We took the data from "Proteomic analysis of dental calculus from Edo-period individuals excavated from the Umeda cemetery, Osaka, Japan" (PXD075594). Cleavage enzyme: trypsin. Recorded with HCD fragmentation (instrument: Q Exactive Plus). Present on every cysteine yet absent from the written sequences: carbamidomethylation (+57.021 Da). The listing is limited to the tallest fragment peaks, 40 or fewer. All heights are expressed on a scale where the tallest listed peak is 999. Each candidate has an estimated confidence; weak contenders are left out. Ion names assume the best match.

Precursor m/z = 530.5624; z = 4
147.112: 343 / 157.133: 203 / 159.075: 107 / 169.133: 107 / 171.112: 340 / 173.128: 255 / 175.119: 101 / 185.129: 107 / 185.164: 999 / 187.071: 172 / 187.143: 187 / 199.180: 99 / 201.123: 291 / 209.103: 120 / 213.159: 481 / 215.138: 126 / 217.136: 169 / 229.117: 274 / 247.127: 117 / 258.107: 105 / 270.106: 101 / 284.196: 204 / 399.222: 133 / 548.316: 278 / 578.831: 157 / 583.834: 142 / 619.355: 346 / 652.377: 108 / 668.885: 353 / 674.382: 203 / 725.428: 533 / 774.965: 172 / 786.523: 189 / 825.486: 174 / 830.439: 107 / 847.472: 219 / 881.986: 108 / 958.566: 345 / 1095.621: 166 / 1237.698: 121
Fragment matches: [(147.112, "y1 +K"), (786.523, "y7"), (958.566, "y9 +GN[+0.9840]"), (1095.621, "y10 +H"), (548.316, "y10^2"), (583.834, "y11^2 +A"), (1237.698, "y12 +A"), (619.355, "y12^2"), (668.885, "y13^2 +V"), (725.428, "y14^2 +L"), (774.965, "y15^2 +V"), (825.486, "y16^2 +T"), (213.159, "b2 +VL"), (284.196, "b3 +A"), (185.164, "a2"), (157.133, "internal LA-28"), (159.075, "internal GE-28"), (171.112, "internal VA"), (173.128, "internal TV-28"), (185.129, "internal LA"), (187.071, "internal GE"), (201.123, "internal TV"), (209.103, "internal AH"), (258.107, "internal AGE")]
Leading candidate: VLAGETVLVAAHGN[+0.9840]SLRALVK
Confidence: probable, 95%
Modifications: deamidation on N14; Molecular formula: C94H163N27O28; Error: +2.1 ppm; Bond coverage: 12 of 20; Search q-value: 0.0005; Observed mass: 2118.220 Da; Residues the ladder does not order: V1-L2, G4-E5, G13-N14, S15-V20